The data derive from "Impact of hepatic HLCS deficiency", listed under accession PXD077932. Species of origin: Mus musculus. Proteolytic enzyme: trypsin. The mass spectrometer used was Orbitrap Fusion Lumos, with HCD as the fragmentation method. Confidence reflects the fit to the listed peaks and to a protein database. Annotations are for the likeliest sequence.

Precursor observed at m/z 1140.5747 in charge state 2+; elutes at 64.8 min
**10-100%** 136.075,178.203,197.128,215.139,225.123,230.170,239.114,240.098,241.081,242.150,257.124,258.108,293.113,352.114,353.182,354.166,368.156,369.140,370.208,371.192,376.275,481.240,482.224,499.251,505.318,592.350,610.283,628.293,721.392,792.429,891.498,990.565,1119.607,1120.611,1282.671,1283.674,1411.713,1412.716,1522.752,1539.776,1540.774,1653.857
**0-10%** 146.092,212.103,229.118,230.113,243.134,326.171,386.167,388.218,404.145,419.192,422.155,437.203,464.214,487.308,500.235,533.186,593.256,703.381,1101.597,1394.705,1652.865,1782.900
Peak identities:
y5: 792.429
y3: 592.350
y6: 891.498
y1: 376.275
tag ion: 230.170
b3-H2O: 353.182
int. QE-H2O: 240.098
y4: 721.392
y7: 990.565
y9 isotope: 1283.674
int. QE: 258.108
y10 isotope: 1412.716
y9: 1282.671
y8 isotope: 1120.611
y8: 1119.607
b3: 371.192
b5-H2O: 610.283
int. QQ: 257.124
b4-H2O: 481.240
int. LQ: 242.150
b2-H2O: 225.123
y2: 505.318
y10: 1411.713
b4: 499.251
int. EY: 293.113
b5: 628.293
a2: 215.139
int. LQQ: 370.208
b3-NH3: 354.166
b4-NH3: 482.224
imm(Y): 136.075
y11-NH3: 1522.752
int. QQE-H2O: 368.156
y11: 1539.776
int. QQE: 386.167
y4-H2O: 703.381
b2: 243.134
y8-H2O: 1101.597
int. ELQE: 500.235
int. EYE-H2O: 404.145
int. QE-CO: 230.113
int. EYE: 422.155
y12: 1652.865
y2-H2O: 487.308
int. EV: 229.118
Proposed sequence: ELQQELQEYEVVAESEK[TMT6plex]
Assignment confidence: 99%
Other possibilities: none in contention
Mods: a TMT 6/10/11-plex tag on K17; Error: -1.0 ppm; Explained intensity: 81%; Backbone bonds with an ion: 15 of 16; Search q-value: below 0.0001; Organism: Mus musculus